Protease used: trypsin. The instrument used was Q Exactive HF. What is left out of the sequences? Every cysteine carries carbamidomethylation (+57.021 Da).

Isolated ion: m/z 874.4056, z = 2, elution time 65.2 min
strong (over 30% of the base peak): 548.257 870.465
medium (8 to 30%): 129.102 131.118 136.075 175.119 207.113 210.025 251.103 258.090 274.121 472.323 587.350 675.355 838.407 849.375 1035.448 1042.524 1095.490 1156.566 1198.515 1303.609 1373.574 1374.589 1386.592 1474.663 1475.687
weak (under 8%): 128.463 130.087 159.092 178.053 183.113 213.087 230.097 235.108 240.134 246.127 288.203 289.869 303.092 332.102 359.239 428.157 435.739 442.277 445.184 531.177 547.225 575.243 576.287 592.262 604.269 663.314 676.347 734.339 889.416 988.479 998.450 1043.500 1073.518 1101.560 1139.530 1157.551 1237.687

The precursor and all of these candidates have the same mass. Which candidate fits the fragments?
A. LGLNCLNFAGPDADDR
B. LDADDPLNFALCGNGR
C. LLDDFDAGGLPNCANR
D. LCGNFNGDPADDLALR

Choose D, LCGNFNGDPADDLALR.

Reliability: 99%
What each peak is:
  175.119 y1
  288.203 y2
  359.239 y3
  472.323 y4
  587.350 y5
  870.465 y8
  435.739 y8++
  1042.524 y10
  1156.566 y11
  1303.609 y12
  274.121 b2
  445.184 b4
  592.262 b5
  1139.530 y11-NH3
  428.157 b4-NH3
  246.127 a2
  332.102 int CGN